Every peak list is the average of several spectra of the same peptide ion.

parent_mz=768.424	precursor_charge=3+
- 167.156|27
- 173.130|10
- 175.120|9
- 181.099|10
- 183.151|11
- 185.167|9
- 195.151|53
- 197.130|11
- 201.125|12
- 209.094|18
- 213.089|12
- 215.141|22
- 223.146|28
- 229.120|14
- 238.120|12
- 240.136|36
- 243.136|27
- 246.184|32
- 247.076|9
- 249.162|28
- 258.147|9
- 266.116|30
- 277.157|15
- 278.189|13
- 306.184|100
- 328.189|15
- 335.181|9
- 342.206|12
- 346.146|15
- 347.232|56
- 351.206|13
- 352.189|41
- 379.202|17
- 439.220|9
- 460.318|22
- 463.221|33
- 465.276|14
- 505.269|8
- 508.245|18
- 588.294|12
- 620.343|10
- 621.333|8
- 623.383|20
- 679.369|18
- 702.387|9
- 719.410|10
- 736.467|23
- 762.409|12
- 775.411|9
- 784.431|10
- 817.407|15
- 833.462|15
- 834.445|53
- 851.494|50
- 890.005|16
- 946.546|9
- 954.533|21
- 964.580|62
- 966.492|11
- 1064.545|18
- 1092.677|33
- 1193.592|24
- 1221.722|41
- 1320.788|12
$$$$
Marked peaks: 246.184 y2, 347.232 y3, 460.318 y4, 623.383 y5, 736.467 y6, 851.494 y7, 964.580 y8, 1092.677 y9, 1221.722 y10, 1320.788 y11, 833.462 y14^2, 890.005 y15^2, 954.533 y16^2, 266.116 b2-17, 379.202 b3-17, 508.245 b4-17, 620.343 b5-18, 621.333 b5-17, 719.410 b6-18, 834.445 b7-18, 1064.545 b9-18, 1193.592 b10-18, 775.411 b13-18^2, 173.130 TV-28 internal, 197.130 IT-18 internal, 201.125 TV internal, 215.141 IT internal, 229.120 VE internal, 240.136 EK-18 internal, 243.136 LE internal, 247.076 DM internal, 249.162 LY-28 internal, 258.147 EK internal, 277.157 LY internal, 328.189 LVD internal, 342.206 ELV internal, 346.146 VDM internal, 505.269 LDLY internal
Possible identities:
- (+57.02)-QPLELVDMVEKLDLYITVK (0.80)
- QPLE(+57.02)LVDMVEKLDLYITVK (0.15)

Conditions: The origin of the sample is Escherichia coli. MS/MS fragmentation: HCD.